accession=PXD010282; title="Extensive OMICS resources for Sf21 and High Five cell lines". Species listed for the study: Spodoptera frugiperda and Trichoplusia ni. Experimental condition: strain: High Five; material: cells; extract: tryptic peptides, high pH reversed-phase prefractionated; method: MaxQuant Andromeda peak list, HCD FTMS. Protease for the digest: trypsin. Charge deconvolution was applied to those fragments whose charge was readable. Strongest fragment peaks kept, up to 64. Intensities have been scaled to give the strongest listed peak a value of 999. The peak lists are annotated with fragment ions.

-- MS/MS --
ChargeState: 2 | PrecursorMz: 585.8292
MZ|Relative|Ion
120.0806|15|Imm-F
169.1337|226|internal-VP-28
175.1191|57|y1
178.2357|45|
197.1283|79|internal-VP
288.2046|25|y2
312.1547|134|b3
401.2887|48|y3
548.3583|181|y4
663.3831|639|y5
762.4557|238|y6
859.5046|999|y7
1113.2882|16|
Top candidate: [Gln->pyro-Glu]-QTVPVDFIIR
Certainty: 0.99
PTMs: cyclisation to pyroglutamate on the N-terminus | Formula: C55H87N13O15 | Precursor error: -0.5 ppm | Share of listed intensity explained: 98% | Bonds covered: 7 of 9 | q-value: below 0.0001 | Protein: Leukocyte receptor cluster member 8 homolog (LOC113495723, A0A7E5VQ66) | Protein positions: 676-685 | Residues whose order the peaks leave open: Q1-V3